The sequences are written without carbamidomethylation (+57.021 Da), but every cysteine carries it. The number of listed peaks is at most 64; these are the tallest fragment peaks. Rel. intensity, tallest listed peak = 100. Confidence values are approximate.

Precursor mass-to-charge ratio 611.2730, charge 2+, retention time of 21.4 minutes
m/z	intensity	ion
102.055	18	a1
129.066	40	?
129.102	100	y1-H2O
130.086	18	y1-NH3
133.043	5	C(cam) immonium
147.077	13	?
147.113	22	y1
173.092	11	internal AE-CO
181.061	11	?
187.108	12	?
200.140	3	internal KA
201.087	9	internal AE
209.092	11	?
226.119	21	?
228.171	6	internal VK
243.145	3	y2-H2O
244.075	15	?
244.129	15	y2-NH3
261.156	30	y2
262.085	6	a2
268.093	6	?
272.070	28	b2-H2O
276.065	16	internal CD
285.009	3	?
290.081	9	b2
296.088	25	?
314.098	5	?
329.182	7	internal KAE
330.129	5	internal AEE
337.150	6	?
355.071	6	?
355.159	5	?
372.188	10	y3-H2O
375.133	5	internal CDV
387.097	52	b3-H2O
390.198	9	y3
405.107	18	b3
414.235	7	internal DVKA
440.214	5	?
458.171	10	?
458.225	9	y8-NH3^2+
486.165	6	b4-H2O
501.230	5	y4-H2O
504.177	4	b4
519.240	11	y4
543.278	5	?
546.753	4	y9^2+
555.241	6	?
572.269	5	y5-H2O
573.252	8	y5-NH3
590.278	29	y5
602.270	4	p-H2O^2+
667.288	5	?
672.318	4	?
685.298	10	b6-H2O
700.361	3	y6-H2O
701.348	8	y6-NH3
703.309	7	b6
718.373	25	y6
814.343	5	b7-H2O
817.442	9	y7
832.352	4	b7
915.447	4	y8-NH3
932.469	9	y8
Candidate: ECDVKAEENK (confident)
Molecular formula: C48H80N14O21S
Theoretical neutral mass: 1220.5343 Da
Backbone bonds with an ion: 9 of 9
Order not fixed by the main ion series: none

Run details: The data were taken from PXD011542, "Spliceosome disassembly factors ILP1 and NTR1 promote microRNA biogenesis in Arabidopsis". Taxonomy: Arabidopsis thaliana. Sample details: material: flowers; genotype: ILP1-GFP transgenic; treatment: pull-down with ILP1-GFP bait; extract: GFP-Trap immunoprecipitate. Protein digestion was performed with trypsin. Acquisition: HCD on LTQ Orbitrap Elite.